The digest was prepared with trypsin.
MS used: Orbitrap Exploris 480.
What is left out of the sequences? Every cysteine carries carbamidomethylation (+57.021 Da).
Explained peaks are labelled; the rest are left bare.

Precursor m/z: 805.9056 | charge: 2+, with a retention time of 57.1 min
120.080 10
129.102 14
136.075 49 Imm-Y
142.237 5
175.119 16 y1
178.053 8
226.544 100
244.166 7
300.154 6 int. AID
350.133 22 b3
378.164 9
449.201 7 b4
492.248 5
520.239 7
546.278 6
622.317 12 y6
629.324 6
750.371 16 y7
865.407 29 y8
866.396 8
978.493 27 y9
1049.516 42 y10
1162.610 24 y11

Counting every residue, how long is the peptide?
It contains 15 residues.

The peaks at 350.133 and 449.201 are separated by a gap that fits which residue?
Gap of 99.068 observed, consistent with residue mass 99.068 for valine (V).

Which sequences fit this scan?
(+42.01)-SGYVLAIDQGTTSTR
ID confidence: confident

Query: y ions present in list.
y1, y6, y7, y8, y9, y10 and y11.

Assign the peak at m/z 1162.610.
The ion observed at m/z 1162.610 is y11. It represents the last 11 residues (LAIDQGTTSTR), charge 1+.